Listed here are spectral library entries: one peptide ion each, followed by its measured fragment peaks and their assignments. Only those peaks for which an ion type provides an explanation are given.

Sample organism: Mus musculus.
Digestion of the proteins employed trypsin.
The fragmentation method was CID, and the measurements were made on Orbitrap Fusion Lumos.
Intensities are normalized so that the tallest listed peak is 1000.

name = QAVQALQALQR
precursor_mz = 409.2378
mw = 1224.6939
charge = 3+
m/z, Abund, ion
175.12, 123, y1
182.09, 147, b2-18
228.13, 129, internal-VQ
242.15, 37, internal-LQ
244.15, 126, y4^2+
281.16, 148, b3-18
282.14, 144, b3-17
299.67, 34, y5-17^2+
303.18, 314, y2
308.18, 429, y5^2+
313.19, 36, internal-QAL
364.72, 65, y6^2+
370.21, 1000, internal-AVQA
400.24, 57, y7^2+
416.26, 464, y3
427.23, 41, b4
480.26, 86, b5-18
487.30, 946, y4
498.27, 580, b5
593.34, 45, b6-18
594.33, 43, b6-17
598.33, 78, y5-17
611.35, 278, b6
615.36, 977, y5
739.41, 146, b7
810.45, 65, b8
Certainty: high, 99%